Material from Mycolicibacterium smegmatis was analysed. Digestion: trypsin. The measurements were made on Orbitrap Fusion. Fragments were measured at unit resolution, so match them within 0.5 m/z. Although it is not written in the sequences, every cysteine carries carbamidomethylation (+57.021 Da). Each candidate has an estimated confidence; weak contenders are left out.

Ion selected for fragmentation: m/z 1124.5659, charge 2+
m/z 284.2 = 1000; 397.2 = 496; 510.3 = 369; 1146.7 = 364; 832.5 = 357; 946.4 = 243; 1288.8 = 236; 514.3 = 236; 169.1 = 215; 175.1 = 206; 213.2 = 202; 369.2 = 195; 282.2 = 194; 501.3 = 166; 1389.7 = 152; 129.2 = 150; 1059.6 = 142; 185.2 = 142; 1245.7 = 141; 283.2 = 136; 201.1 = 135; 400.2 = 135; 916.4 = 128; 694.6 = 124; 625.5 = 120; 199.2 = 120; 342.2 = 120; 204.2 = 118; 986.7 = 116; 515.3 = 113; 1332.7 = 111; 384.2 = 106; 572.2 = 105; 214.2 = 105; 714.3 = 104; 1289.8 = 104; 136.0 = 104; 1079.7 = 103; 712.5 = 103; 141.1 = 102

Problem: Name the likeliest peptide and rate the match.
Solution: DPALIDSFGSVSLNPYATGPAR
Match probability: 99%
Next best: nothing close

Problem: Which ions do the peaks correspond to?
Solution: 284.2 is b3; 397.2 is b4; 510.3 is b5; 1146.7 is y11; 832.5 is y8; 946.4 is y9; 175.1 is y1; 213.2 is b2; 369.2 is a4; 501.3 is y5; 1389.7 is y14; 1059.6 is y10; 185.2 is a2; 1245.7 is y12; 400.2 is y4; 916.4 is b9; 625.5 is b6; 1332.7 is y13; 572.2 is y6; 136.0 is imm. Y; 712.5 is b7

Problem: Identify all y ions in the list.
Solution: y1, y4, y5, y6, y8, y9, y10, y11, y12, y13 and y14.